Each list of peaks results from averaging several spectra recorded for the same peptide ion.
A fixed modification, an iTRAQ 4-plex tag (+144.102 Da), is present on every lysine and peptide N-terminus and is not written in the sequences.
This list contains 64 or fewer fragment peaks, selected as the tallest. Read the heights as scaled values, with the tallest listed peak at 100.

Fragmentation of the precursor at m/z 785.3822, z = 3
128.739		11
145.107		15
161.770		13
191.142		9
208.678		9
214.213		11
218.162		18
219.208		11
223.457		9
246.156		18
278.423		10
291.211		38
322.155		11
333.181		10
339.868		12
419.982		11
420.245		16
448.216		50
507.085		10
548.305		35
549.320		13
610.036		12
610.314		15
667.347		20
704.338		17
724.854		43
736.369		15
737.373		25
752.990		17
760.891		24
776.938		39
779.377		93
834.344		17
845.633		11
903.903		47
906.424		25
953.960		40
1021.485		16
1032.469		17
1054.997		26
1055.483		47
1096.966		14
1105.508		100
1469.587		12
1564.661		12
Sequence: TSDEQEIKNDENDQEK 99%
Mods: only the fixed ones; Elemental formula: C87[13C]9H156N25[15N]3O40; Calculated mass: 2353.1247 Da; Explained intensity: 62%; Cleavages seen: 11 of 15; Residues the ladder does not order: E4-E6, E11-D13
Peak assignments:
291.211 → y1 +K
420.245 → y2 +E
548.305 → y3 +Q
906.424 → y6 +END
1021.485 → y7 +D
704.338 → y9++ +KN
760.891 → y10++ +I
953.960 → y13++ +EQE
1054.997 → y15++ +SD
246.156 → b1 +T
333.181 → b2 +S
448.216 → b3 +D
834.344 → b6 +EQE
610.314 → b8++ +IK
667.347 → b9++ +N
724.854 → b10++ +D
903.903 → b13++ +END
1032.469 → b15++ +QE
218.162 → a1
779.377 → parent-H2O+++
145.107 → tag ion
1055.483 → y15++ isotope

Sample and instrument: The biological source of the sample is Plasmodium falciparum. The data were collected using HCD fragmentation.